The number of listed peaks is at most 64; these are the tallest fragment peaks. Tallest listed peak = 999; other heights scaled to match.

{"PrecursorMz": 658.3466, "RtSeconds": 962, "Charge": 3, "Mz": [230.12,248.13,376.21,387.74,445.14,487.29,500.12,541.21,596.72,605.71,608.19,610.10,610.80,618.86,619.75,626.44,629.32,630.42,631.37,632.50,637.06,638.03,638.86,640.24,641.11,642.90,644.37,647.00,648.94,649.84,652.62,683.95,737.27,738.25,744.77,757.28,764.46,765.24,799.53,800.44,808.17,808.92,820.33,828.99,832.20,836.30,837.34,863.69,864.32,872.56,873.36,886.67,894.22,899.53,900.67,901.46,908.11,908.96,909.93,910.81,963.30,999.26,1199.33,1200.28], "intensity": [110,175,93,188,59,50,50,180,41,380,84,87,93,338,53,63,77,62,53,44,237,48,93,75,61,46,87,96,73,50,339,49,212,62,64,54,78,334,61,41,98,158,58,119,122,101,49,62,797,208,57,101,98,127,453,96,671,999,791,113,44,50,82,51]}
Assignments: 376.21 y1 +K[TMT6plex], 387.74 y4++ +QNR, 618.86 y8++, 765.24 y10++ +YE, 828.99 y11++ +Q, 445.14 b2 +[TMT6plex]-SQ, 608.19 b3 +Y, 737.27 b4 +E, 836.30 b5 +V, 1199.33 b8 +M[Dioxidation]AE, 799.53 b11++ +QNR, 629.32 y3-NH3, 652.62 precursor-H2O+++, 738.25 b4 isotope, 837.34 b5 isotope, 1200.28 b8 isotope
Hits: {"[TMT6plex]-SQYEVM[Dioxidation]AEQNRK[TMT6plex]": "probable, 90%"}
Elemental formula: C77[13C]8H139N21[15N]2O28S
Error: +4.6 ppm
Share of listed intensity explained: 23%
Bonds covered: 7 of 11
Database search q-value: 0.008
From protein: Keratin, type I cytoskeletal 19 (KRT19, P08727)
Measured neutral mass: 1972.018 Da

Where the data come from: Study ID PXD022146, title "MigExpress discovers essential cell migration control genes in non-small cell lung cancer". The sample was prepared from Homo sapiens. Sample conditions: material: cultured cells (cell lysate); medium: RPMI with 10% FBS. The peptides result from digestion with trypsin. The spectra come from Orbitrap Fusion Lumos, and fragmentation was by CID. Fragment m/z values are accurate only to about 0.5.